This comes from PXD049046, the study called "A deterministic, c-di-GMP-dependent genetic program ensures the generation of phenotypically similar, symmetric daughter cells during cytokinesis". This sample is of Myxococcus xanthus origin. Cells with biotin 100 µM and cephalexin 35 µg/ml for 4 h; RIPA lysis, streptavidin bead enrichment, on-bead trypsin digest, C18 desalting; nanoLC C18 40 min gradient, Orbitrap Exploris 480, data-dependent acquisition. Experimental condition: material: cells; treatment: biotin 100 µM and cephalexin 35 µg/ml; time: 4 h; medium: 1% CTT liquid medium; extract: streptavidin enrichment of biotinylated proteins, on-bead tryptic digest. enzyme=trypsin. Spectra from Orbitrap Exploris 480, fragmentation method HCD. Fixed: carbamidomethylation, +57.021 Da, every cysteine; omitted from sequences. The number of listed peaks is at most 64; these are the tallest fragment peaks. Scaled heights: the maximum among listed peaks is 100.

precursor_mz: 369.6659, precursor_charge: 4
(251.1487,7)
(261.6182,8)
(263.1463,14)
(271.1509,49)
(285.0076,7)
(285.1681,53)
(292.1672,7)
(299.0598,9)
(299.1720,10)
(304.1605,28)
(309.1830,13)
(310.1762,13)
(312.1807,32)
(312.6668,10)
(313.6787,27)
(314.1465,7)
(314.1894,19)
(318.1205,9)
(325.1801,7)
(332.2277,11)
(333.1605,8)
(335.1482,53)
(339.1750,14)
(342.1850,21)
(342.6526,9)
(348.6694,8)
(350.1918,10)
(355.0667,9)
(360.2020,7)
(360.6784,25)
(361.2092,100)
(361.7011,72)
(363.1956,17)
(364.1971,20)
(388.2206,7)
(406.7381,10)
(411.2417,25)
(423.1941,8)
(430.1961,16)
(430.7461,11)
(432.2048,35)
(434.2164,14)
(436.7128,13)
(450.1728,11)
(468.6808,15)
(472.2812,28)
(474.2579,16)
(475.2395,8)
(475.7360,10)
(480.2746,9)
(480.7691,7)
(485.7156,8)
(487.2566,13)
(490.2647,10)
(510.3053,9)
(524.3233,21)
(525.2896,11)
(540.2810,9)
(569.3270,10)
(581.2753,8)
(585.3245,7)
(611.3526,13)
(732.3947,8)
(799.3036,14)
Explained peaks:
335.1482  y2
450.1728  y3
799.3036  y6
468.6808  y7²⁺
271.1509  b3
342.1850  b4
540.2810  b6
339.1750  b7²⁺
432.2048  b9²⁺
318.1205  y2-NH3
423.1941  b9-H2O²⁺
314.1894  a4
Ranking:
* RGGAPTHADYDCR	99%
Mods: only the fixed ones; Explained intensity: 24%; Backbone bonds with an ion: 7 of 12; Observed mass: 1474.634 Da